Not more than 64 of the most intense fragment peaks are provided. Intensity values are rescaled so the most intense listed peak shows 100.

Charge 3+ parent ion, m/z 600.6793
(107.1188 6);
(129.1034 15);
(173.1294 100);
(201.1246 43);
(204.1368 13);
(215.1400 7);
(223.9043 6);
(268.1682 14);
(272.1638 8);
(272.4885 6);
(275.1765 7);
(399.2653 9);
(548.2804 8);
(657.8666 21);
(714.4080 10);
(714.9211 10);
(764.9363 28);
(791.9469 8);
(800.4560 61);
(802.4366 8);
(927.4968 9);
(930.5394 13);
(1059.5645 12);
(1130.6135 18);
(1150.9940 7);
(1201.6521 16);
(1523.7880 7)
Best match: SLATLIAAEKDIADLAGK
Certainty: near certain
Mods: none; Calculated mass: 1799.0040 Da; Error: +6.7 ppm; Matched intensity: 85%; Bonds covered: 11 of 17; From protein: Methyl-accepting chemotaxis protein (C3Y92_00935, A0A4P6HT95); Position in protein: 144-161; Observed mass: 1799.016 Da
Explained peaks: 129.10 (y1-H2O) | 173.13 (a2) | 201.12 (b2) | 204.14 (y2) | 215.14 (int(TL)) | 272.16 (b3) | 275.18 (y3) | 399.27 (int(LATL)) | 657.87 (y13^2+) | 714.41 (y14^2+) | 764.94 (y15^2+) | 791.95 (y16-NH3^2+) | 800.46 (y16^2+) | 802.44 (y8) | 930.54 (y9) | 1059.56 (y10) | 1130.61 (y11) | 1201.65 (y12)

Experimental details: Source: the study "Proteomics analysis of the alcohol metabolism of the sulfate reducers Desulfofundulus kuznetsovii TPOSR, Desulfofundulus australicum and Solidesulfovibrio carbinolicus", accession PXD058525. Sample details: material: cells; genotype: wild type; treatment: electron donor: ethanol; dose: 20 mM; medium: sulfate basal medium with cobalt and vitamin B12; time: mid-exponential phase. Proteolytic enzyme: trypsin. Fragmentation by HCD; spectra measured on Orbitrap Exploris 480.